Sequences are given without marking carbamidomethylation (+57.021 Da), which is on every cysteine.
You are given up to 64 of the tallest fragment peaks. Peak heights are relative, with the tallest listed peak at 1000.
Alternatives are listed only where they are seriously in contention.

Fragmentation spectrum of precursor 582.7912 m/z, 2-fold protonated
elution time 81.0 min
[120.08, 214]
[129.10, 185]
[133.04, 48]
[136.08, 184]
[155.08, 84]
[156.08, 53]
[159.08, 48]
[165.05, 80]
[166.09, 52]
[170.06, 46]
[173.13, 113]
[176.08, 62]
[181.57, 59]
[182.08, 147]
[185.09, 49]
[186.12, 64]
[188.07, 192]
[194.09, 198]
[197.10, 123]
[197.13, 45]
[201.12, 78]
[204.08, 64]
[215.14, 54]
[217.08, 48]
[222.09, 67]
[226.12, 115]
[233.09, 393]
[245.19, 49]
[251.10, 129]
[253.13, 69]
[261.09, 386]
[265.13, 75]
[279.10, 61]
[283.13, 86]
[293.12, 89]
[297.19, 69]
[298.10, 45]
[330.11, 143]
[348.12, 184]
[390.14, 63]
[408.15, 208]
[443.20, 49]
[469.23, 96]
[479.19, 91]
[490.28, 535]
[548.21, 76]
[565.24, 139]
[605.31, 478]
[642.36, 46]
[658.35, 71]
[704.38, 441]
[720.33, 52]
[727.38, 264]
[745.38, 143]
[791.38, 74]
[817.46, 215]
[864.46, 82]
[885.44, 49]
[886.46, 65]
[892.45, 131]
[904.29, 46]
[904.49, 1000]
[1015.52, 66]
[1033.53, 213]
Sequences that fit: {"MESLVDARML": "99%"}
Molecular formula: C48H85N13O16S2
Calculated mass: 1163.5679 Da
Explained intensity: 49%
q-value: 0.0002
Protein match: Liprin-alpha-3 (PPFIA3, O75145)
Residues: 975-984
Protein's organism: Homo sapiens
Residues the ladder does not order: A7-L10
Annotated peaks:
m/z 173.13: int. SL-CO
m/z 201.12: int. SL
m/z 217.08: int. ES
m/z 233.09: a2+
m/z 261.09: b2+
m/z 330.11: b3-H2O+
m/z 348.12: b3+
m/z 443.20: b4-H2O+
m/z 490.28: y4+
m/z 605.31: y5+
m/z 704.38: y6+
m/z 817.46: y7+
m/z 904.49: y8+
m/z 1015.52: y9-H2O+
m/z 1033.53: y9+

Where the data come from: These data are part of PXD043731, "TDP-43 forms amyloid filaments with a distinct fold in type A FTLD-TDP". The sample derives from Homo sapiens. Digested with chymotrypsin. MS instrument: Orbitrap Eclipse | fragmentation: HCD.